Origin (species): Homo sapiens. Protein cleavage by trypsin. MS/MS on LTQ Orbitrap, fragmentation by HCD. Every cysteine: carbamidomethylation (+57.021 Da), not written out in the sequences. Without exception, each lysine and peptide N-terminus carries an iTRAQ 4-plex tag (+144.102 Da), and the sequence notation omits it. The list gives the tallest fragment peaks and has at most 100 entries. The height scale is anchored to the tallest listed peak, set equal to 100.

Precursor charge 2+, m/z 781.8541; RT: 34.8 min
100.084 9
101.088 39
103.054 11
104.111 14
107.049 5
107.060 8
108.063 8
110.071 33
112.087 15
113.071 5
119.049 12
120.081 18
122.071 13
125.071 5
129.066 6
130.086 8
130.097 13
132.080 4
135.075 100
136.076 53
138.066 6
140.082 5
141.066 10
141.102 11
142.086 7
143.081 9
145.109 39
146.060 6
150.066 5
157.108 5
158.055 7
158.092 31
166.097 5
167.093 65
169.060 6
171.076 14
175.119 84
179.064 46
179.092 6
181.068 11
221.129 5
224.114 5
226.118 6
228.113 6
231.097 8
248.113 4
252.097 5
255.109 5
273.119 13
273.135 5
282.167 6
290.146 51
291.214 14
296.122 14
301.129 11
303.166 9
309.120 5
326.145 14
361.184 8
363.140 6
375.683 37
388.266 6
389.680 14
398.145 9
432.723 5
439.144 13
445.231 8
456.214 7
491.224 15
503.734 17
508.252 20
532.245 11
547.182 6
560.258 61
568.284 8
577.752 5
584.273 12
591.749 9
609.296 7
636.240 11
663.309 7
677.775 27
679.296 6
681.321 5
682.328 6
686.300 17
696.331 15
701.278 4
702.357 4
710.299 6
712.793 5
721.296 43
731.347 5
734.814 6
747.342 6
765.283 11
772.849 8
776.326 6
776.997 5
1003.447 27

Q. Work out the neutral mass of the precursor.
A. In daltons, 1561.694, from (m/z − 1.00728) × 2.

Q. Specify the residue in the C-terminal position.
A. Arginine, i.e. R.

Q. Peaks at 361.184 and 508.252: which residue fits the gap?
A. The match is phenylalanine (F): gap 147.068, residue mass 147.068.

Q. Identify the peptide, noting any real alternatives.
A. HYDGSYSTFGER (99%)

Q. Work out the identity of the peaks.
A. {"y1": 175.119, "b3": 560.258, "imm. Y": 136.076, "intact tag": 145.109, "imm. H": 110.071, "y1-NH3": 158.092, "y9": 1003.447, "y4": 508.252, "imm. F": 120.081, "b5-H2O": 686.300, "y6": 696.331, "imm. R-NH3": 112.087, "y4-NH3": 491.224, "b2": 445.231, "y3": 361.184, "precursor-H2O++": 772.849, "y5": 609.296, "b1": 282.167, "y1-H2O": 157.108}